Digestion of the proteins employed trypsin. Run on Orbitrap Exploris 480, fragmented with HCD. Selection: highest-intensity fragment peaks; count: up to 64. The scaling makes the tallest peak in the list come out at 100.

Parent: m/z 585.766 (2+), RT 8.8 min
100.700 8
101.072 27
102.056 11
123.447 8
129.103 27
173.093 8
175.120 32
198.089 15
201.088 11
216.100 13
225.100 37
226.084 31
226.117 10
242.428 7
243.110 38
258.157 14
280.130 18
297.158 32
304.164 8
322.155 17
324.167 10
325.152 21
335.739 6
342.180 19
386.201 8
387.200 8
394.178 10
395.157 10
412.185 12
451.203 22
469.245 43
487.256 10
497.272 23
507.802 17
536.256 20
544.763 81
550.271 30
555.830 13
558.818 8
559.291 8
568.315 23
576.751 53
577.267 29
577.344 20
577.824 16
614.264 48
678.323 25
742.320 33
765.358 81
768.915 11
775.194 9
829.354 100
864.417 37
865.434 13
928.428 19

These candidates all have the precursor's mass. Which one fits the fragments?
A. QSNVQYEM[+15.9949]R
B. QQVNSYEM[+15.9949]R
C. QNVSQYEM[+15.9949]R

Pick C, QNVSQYEM[+15.9949]R. Number of matched b and y ions: 6 for A, 4 for B and 9 for C.

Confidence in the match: 99%
Assignments: 101.072 (a1) | 102.056 (immonium E) | 175.120 (y1) | 198.089 (int. SQ-H2O) | 216.100 (int. SQ) | 225.100 (b2-H2O) | 226.084 (b2-NH3) | 243.110 (b2) | 258.157 (y2-CH4SO) | 322.155 (y2) | 324.167 (b3-H2O) | 325.152 (b3-NH3) | 342.180 (b3) | 387.200 (y3-CH4SO) | 412.185 (b4-NH3) | 451.203 (y3) | 576.751 (precursor-H2O²⁺) | 614.264 (y4) | 678.323 (y5-CH4SO) | 742.320 (y5) | 765.358 (y6-CH4SO) | 829.354 (y6) | 928.428 (y7)